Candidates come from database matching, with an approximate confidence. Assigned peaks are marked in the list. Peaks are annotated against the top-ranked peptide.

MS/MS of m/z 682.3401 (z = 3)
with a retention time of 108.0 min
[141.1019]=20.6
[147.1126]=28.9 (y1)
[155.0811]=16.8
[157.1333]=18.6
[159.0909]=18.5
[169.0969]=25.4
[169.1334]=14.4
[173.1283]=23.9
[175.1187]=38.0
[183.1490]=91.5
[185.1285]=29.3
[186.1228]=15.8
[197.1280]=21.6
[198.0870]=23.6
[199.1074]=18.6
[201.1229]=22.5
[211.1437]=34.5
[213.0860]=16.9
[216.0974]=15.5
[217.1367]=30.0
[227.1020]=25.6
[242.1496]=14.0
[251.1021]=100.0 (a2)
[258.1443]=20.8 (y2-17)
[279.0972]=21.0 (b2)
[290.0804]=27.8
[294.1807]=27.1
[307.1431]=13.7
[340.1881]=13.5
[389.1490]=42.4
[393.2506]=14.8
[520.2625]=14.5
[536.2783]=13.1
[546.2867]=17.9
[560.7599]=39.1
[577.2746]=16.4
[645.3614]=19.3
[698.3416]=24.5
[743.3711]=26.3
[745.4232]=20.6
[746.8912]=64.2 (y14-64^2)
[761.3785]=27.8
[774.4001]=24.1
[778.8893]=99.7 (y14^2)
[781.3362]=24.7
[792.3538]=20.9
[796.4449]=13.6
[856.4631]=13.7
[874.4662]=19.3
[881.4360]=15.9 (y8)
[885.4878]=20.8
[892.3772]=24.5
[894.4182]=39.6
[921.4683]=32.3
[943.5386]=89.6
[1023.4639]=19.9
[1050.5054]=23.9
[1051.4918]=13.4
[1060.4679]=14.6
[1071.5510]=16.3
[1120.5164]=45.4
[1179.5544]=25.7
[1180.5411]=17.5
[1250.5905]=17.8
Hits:
- DYPLPDVAH[+57.0215]VTM[+15.9949]LSASQK	0.35
- anything else	0.65

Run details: The biological material was derived from Mus musculus. The sample: genotype: wild type. Peptides were generated by digestion with trypsin. The spectra come from Q Exactive Plus, and fragmentation was by HCD.